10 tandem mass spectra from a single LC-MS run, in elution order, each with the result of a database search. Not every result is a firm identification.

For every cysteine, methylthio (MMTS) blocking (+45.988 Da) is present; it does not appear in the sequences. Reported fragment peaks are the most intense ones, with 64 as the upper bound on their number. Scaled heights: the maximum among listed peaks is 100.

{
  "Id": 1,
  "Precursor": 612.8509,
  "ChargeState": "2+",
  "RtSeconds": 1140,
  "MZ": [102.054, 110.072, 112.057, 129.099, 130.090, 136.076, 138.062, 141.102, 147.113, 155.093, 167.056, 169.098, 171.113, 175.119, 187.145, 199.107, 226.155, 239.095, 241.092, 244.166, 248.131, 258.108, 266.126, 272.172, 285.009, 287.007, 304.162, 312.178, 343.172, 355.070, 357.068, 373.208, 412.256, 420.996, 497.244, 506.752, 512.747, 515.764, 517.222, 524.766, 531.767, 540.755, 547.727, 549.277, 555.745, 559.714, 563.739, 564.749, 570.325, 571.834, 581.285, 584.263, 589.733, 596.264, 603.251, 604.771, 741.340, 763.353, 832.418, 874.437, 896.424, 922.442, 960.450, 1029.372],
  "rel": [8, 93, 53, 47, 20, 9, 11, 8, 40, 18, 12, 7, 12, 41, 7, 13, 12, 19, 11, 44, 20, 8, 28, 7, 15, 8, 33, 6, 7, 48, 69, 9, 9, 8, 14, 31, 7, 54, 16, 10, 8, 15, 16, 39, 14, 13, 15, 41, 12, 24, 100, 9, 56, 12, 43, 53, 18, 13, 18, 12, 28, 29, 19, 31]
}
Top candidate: TGTLYNTKKAK, outside chance, 25%; else other, favoured, 75%
Annotated peaks: 136.08 (Y immonium), 147.11 (y1), 373.21 (b4)

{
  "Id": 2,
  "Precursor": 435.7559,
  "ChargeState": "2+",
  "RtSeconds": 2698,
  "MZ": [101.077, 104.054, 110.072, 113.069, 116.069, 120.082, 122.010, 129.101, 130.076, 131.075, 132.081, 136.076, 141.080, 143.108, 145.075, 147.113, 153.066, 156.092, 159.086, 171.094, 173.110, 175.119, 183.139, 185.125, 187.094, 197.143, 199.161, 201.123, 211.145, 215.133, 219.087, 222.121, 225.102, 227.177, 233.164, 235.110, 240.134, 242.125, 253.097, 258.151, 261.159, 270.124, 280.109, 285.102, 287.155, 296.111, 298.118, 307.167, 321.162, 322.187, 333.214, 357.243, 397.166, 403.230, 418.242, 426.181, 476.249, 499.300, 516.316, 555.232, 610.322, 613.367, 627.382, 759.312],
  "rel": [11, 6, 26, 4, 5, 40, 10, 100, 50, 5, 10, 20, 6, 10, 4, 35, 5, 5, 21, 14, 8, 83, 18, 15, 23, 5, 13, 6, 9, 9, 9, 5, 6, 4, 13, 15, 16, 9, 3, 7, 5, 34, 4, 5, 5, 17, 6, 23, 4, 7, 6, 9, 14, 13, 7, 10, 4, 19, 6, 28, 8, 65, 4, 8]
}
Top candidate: KEPLDIR, uncertain, 55%; else KEPLDLR, outside chance, 5%; else other, uncertain, 40%
These differ only by I and L, which have the same mass.
Annotated peaks for the first candidate: 175.12 (y1), 240.13 (b2-H2O), 403.23 (y3), 516.32 (y4), 613.37 (y5)

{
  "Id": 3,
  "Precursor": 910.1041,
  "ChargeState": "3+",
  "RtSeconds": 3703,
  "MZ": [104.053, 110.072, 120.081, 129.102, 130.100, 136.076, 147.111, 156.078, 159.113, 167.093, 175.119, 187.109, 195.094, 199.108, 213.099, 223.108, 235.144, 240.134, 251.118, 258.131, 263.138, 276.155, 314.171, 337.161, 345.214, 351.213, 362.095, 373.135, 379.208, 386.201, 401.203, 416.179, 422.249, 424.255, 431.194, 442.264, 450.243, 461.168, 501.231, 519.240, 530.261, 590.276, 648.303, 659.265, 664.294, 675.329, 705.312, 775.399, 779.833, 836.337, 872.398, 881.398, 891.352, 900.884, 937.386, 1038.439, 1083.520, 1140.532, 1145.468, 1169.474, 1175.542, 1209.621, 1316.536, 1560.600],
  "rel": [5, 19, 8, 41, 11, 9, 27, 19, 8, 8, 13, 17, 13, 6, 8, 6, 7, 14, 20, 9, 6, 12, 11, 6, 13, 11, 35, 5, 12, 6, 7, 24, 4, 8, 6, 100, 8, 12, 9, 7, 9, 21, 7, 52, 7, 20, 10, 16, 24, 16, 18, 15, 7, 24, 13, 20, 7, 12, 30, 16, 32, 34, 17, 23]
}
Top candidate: unassigned
A peptide near this m/z would explain some peaks: KQEDFMTTMDANEEK (2+), giving 276.16 (y2), 386.20 (b3), 501.23 (b4), 519.24 (y4), 590.28 (y5), 648.30 (b5), 1038.44 (y9), 1169.47 (y10)

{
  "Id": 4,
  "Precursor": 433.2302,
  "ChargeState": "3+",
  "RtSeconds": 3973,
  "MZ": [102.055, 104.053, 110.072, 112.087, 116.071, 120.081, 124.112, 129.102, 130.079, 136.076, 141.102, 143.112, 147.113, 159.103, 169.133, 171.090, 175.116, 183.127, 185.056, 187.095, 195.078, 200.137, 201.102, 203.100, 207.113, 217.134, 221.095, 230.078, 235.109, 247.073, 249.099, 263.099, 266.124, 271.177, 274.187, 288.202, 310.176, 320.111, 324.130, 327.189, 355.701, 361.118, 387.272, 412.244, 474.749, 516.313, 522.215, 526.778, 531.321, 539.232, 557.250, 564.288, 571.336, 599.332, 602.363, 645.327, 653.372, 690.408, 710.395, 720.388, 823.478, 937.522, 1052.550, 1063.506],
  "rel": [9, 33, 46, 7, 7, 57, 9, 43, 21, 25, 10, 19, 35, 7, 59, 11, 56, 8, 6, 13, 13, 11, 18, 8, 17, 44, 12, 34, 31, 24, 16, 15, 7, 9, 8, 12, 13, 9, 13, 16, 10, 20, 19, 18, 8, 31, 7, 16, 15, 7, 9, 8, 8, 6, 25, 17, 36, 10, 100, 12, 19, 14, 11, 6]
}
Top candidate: not identified

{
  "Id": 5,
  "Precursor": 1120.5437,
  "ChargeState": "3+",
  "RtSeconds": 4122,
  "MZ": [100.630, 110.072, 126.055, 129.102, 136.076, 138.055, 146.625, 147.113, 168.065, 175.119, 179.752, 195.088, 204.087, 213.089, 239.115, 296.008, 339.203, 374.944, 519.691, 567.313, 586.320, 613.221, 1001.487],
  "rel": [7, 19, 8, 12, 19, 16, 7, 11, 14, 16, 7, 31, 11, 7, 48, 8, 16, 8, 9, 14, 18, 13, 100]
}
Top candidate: unassigned

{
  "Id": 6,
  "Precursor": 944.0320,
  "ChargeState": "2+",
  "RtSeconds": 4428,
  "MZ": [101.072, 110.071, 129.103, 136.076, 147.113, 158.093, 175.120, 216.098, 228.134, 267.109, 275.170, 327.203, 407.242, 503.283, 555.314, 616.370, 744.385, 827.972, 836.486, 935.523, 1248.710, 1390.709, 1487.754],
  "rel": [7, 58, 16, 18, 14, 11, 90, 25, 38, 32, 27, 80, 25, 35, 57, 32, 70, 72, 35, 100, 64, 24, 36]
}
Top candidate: none found

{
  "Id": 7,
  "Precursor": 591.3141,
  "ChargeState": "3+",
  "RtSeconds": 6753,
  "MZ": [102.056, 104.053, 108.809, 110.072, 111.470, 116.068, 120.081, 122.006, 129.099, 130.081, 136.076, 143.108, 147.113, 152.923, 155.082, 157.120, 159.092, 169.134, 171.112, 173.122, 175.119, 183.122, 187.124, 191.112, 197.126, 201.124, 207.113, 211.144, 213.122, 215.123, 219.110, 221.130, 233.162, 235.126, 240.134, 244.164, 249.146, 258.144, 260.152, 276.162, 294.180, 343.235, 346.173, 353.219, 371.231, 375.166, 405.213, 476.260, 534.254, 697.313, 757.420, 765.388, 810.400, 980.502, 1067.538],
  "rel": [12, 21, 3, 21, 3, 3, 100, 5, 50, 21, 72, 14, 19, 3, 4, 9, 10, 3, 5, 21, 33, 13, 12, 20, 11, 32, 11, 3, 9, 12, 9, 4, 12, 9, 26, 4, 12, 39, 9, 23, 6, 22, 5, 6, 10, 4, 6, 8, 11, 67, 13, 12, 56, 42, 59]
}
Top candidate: no reliable match
A peptide near this m/z would explain some peaks: ISGLIYEETR (2+), giving 175.12 (y1), 201.12 (b2), 258.14 (b3), 371.23 (b4), 534.25 (y4), 697.31 (y5), 810.40 (y6), 980.50 (y8), 1067.54 (y9)

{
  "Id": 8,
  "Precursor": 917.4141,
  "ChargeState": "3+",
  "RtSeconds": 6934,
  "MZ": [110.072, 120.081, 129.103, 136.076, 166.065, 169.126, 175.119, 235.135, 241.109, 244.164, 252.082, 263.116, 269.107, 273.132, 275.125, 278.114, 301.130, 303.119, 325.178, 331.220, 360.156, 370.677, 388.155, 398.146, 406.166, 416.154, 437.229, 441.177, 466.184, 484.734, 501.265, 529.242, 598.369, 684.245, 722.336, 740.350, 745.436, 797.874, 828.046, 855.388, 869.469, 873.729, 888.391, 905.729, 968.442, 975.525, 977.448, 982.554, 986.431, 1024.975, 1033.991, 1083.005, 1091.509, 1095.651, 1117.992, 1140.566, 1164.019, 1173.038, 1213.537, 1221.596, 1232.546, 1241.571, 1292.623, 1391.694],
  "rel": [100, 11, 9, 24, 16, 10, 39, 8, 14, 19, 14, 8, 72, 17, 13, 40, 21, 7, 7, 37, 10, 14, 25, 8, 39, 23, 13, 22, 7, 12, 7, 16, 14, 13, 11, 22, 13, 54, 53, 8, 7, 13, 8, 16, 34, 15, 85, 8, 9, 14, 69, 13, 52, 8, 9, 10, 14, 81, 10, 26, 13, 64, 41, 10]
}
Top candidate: unidentified

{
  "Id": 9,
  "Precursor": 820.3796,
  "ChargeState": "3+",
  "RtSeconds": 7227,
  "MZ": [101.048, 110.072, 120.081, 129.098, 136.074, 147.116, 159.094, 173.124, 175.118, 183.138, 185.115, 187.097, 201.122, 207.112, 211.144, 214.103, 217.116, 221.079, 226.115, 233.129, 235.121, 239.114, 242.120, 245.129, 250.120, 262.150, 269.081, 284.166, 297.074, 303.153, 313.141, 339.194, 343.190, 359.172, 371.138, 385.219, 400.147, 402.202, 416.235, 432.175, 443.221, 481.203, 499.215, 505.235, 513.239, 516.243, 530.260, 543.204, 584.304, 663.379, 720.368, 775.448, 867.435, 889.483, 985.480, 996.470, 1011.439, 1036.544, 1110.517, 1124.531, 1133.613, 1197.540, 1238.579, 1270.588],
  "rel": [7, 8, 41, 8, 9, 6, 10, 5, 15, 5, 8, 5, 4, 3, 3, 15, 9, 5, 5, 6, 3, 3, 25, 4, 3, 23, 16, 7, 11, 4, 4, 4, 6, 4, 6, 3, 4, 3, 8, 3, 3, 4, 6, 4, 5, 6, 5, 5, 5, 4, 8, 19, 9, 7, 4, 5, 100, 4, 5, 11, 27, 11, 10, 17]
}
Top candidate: unknown

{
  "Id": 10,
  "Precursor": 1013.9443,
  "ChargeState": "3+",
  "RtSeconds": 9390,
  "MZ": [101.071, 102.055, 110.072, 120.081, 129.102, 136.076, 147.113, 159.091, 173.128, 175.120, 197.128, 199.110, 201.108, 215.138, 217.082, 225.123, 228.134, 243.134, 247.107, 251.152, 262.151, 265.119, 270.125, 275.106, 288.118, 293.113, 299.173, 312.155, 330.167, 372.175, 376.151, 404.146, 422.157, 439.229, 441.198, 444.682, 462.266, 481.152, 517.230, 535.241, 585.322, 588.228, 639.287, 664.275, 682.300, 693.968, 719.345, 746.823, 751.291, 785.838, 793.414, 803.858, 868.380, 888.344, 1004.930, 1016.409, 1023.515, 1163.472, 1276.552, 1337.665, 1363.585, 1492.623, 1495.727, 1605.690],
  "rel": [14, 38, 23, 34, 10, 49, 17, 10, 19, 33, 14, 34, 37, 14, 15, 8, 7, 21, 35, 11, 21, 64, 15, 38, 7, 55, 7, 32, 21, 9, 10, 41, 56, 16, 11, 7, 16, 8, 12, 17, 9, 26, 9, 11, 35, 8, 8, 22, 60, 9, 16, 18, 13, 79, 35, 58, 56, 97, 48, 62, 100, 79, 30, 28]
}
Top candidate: unknown
A peptide near this m/z would explain some peaks: EYELESLFQHYCYTR (2+), giving 175.12 (y1), 293.11 (b2), 422.16 (b3), 439.23 (y3), 535.24 (b4), 588.23 (y4), 751.29 (y5), 888.34 (y6), 1016.41 (y7), 1163.47 (y8), 1276.55 (y9), 1363.59 (y10)

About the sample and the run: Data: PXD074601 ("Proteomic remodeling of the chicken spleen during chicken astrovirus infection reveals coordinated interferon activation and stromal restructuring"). Organism of origin: Gallus gallus. Recorded for this sample: strain: specific-pathogen-free White Leghorn; material: spleen; time: 4 days post-infection. Proteins were subjected to digestion with trypsin. What were the spectra measured on? Q Exactive.